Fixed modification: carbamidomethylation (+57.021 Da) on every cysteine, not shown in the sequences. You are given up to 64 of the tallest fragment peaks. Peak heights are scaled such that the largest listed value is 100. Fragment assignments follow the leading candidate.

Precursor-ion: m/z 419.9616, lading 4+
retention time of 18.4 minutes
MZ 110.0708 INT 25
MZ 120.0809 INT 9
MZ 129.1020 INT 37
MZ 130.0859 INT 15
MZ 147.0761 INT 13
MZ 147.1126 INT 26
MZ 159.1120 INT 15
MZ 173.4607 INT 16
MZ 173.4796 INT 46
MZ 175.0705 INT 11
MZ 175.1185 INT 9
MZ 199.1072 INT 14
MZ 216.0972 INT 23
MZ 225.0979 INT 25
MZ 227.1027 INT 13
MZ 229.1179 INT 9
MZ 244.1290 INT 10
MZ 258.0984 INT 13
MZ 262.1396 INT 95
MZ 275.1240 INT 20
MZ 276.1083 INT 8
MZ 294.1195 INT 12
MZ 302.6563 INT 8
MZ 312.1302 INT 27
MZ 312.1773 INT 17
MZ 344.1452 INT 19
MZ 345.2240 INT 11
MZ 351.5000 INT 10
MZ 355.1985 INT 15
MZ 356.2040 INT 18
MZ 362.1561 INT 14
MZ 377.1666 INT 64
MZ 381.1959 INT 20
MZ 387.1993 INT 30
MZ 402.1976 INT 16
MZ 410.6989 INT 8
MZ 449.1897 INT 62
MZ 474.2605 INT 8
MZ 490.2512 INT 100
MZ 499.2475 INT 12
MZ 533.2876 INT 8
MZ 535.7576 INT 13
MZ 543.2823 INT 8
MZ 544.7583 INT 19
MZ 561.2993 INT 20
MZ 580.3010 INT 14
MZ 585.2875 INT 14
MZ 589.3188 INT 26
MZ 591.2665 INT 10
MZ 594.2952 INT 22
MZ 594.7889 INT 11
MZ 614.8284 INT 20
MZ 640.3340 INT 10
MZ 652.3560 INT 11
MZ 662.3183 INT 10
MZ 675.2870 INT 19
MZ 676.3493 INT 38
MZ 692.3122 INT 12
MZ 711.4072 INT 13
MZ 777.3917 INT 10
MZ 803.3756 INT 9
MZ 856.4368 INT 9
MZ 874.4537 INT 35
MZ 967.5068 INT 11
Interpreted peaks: y1 = 147.1126 | y2 = 262.1396 | y3 = 377.1666 | y4 = 490.2512 | y5 = 589.3188 | y6 = 676.3493 | y7 = 777.3917 | y8 = 874.4537 | y11++ = 614.8284 | b2 = 175.0705 | b3 = 312.1302 | b4 = 449.1897 | b4++ = 225.0979 | b6 = 675.2870 | b7 = 803.3756 | b7++ = 402.1976 | b10++ = 544.7583 | b11++ = 594.2952 | y1-H2O = 129.1020 | y1-NH3 = 130.0859 | y2-H2O = 244.1290 | y8-H2O = 856.4368 | b3-H2O = 294.1195 | b10-H2O++ = 535.7576 | b11-H2O++ = 585.2875 | a2 = 147.0761 | PT internal = 199.1072 | PE internal = 227.1027 | LD internal = 229.1179 | HH internal = 275.1240 | LDD internal = 344.1452 | PEK internal = 355.1985 | SHH internal = 362.1561 | PEKPTS internal = 640.3340 | H immonium = 110.0708
Best match: SSHHPEKPTSVLDDK
Conf.: 0.99
Molecular formula: C71H113N21O26; Calculated monoisotopic mass: 1675.8166 Da; Error: +0.4 ppm; Matched intensity: 68%; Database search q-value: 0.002

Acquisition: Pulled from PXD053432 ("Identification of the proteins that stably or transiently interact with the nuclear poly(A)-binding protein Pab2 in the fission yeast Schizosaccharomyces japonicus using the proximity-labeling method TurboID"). In terms of species, the sample is from Schizosaccharomyces japonicus. For digestion, trypsin was used. Acquisition: HCD on Orbitrap Fusion.